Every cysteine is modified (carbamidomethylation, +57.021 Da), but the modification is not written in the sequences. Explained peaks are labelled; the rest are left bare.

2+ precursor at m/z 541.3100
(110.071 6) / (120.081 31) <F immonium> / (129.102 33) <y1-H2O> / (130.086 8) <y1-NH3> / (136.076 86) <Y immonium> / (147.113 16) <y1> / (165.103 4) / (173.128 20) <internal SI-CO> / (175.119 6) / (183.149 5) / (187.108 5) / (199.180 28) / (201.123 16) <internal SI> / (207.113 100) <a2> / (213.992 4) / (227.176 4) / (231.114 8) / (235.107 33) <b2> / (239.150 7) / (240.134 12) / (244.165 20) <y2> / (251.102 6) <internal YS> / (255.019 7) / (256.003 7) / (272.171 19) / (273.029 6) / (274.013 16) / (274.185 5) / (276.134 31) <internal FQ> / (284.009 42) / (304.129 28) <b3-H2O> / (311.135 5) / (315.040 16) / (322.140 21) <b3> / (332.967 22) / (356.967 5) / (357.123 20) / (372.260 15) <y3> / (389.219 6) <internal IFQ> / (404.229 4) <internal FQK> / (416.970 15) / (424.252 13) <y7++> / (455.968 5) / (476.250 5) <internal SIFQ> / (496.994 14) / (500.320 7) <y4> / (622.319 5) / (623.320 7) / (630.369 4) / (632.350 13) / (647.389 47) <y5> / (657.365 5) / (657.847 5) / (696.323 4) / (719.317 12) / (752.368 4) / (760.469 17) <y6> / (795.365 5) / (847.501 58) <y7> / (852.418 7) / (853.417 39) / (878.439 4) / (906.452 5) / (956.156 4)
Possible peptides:
1. AYSIFQKPK - 90%
Chemical formula: C52H80N12O13
Calculated mass: 1080.5968 Da
Error: +8.0 ppm
Organism: Homo sapiens
Residues whose order the peaks leave open: A1-Y2

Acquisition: Sample origin: Homo sapiens. These are HCD spectra.